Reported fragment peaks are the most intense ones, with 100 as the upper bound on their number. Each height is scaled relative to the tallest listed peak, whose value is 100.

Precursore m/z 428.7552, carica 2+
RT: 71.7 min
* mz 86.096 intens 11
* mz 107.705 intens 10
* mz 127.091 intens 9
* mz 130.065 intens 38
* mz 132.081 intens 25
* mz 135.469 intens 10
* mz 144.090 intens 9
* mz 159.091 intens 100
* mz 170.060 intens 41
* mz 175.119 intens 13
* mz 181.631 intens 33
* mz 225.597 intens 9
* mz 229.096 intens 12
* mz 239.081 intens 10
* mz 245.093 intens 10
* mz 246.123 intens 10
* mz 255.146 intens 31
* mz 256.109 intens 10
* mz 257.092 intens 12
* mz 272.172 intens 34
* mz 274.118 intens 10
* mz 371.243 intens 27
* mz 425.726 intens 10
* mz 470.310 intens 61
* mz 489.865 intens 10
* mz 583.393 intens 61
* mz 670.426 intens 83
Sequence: WSLVVPR (99%)
Elemental formula: C41H65N11O9 | Calculated monoisotopic mass: 855.4967 Da | Precursor error: -1.0 ppm | Intensity explained: 65% | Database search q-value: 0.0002 | Observed mass: 855.496 Da | Residues the ladder does not order: none
Annotated peaks: {"86.096": "imm L/I", "159.091": "imm W", "175.119": "y(1)", "246.123": "a(2)", "255.146": "y(2)-NH3", "256.109": "b(2)-H2O", "272.172": "y(2)", "274.118": "b(2)", "371.243": "y(3)", "470.310": "y(4)", "583.393": "y(5)", "670.426": "y(6)"}

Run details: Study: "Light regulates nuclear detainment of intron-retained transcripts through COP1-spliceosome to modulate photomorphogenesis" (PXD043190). Sample: Arabidopsis thaliana. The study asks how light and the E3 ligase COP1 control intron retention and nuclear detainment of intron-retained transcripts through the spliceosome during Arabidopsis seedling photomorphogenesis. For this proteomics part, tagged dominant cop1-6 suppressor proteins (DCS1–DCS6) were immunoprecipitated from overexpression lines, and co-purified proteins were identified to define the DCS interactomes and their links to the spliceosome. Experimental condition: genotype: DCS3 overexpression (HA tag); treatment: immunoprecipitation bait DCS3 (HA tag). Peptides were generated by digestion with trypsin. The instrument in this experiment was Orbitrap Fusion; ions were fragmented by HCD.